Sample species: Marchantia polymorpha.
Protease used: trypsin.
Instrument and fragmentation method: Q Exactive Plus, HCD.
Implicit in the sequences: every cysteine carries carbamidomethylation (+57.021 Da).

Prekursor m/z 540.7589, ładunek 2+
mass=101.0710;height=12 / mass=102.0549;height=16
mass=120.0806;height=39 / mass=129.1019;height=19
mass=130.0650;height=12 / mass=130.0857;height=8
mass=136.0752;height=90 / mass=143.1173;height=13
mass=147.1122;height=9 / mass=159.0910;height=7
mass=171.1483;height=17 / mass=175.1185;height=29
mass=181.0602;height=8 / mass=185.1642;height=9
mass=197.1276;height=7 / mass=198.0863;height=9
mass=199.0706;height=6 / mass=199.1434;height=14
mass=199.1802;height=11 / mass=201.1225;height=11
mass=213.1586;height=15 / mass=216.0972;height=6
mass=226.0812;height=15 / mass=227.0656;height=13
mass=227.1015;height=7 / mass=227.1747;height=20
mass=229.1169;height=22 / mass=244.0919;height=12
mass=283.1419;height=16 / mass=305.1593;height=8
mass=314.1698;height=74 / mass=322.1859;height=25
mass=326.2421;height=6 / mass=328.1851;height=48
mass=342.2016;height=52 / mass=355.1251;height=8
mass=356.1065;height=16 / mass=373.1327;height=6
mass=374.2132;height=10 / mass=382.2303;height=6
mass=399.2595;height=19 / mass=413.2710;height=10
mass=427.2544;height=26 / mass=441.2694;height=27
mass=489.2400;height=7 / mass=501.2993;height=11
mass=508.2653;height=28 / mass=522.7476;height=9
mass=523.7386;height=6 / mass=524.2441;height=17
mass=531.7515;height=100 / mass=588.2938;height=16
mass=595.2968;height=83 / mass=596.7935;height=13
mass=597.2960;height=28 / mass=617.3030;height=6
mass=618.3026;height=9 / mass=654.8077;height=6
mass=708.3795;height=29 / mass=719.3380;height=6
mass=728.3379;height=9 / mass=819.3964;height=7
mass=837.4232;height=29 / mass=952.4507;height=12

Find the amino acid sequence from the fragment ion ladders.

The precursor ion (m/z 540.7589, charge 2+) has a neutral mass of 1079.503 Da.

The y-ion series, read from the C-terminus, with a start of 19.018 (water plus a proton):
y1 175.1185: +156.1007 = R
y2 322.1859: +147.0674 = F
y3 508.2653: +186.0794 = W
y4 595.2968: +87.0315 = S
y5 708.3795: +113.0827 = L/I
y6 837.4232: +129.0437 = E
y7 952.4507: +115.0275 = D
What is left from the last y ion to MH+: 128.06 = Q

Beginning at a proton (1.007), read the b ions from the N-terminus:
b2 244.0919: +243.0846 = a gap that fits D + Q, or E + N, or G + W (order open)
b3 373.1327: +129.0408 = E

This spectrum was matched to QDELSWFR, which has a computed mass of 1079.504 Da. The masses do not tell L from I, so that choice is not read from the ladders.

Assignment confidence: 0.99
Ion assignments: 101.0710 is a1, 102.0549 is Imm-E, 120.0806 is Imm-F, 159.0910 is Imm-W, 175.1185 is y1, 216.0972 is a2, 226.0812 is b2-H2O, 227.0656 is b2-NH3, 244.0919 is b2, 305.1593 is y2-NH3, 322.1859 is y2, 355.1251 is b3-H2O, 356.1065 is b3-NH3, 373.1327 is b3, 508.2653 is y3, 531.7515 is p-H2O^2, 595.2968 is y4, 708.3795 is y5, 837.4232 is y6, 952.4507 is y7